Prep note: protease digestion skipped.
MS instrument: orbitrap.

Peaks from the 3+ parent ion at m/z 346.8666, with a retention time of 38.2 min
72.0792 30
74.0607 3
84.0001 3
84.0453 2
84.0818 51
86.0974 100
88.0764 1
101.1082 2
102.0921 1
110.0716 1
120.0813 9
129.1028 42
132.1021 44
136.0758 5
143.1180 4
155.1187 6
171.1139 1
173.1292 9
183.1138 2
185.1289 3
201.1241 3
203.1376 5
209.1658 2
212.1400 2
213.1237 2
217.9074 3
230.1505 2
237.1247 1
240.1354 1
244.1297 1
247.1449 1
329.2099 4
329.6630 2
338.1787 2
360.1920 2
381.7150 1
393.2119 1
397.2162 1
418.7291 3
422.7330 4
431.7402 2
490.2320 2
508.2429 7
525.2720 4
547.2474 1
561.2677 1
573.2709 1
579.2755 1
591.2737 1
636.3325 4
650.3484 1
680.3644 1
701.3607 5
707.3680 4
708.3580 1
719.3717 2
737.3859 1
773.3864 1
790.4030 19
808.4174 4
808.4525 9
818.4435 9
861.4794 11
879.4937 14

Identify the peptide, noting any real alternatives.
KTYDKTVAL (prob. 0.99)

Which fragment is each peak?
y1: 132.10
y2: 203.14
b2: 230.15
b3: 393.21
b4: 508.24
b5: 636.33
b6: 737.39
b7++: 418.73
y2-H2O: 185.13
b2-H2O: 212.14
b2-NH3: 213.12
b4-H2O: 490.23
b6-H2O: 719.37
b6-H2O++: 360.19
b7-H2O: 818.44
a1: 101.11
internal VA-CO: 143.12
internal VA: 171.11
internal TV-CO: 173.13
internal TV-H2O: 183.11
internal TV: 201.12
internal DK: 244.13
imm(V): 72.08
imm(T): 74.06
imm(K-NH3): 84.08
imm(L/I): 86.10
imm(Y): 136.08